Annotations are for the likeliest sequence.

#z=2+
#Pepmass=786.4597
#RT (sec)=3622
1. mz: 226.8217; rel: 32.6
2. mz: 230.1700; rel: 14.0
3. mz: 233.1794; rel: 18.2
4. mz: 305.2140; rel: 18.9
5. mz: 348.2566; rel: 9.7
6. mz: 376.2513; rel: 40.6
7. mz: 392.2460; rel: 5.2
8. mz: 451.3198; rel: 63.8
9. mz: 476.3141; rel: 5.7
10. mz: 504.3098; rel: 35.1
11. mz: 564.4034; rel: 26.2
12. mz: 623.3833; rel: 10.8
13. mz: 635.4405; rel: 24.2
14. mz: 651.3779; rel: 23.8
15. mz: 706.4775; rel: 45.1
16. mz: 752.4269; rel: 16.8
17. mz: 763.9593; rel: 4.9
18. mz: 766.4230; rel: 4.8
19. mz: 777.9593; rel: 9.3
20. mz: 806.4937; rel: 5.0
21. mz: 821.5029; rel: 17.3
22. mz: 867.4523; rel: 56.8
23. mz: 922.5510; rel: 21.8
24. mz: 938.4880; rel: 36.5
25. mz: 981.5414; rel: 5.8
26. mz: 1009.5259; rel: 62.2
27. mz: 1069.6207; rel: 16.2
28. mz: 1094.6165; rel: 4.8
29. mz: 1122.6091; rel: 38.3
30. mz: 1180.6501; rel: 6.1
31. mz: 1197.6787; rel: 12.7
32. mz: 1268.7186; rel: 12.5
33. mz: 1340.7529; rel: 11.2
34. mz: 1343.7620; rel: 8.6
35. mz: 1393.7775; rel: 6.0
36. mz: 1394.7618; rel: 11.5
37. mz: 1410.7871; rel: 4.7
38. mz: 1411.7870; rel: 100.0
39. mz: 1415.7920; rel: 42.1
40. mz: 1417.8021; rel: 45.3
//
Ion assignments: -
Candidate: no confident match
Measured neutral mass: 1570.905 Da

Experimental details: Proteins were digested with trypsin. The data come from Orbitrap Fusion Lumos.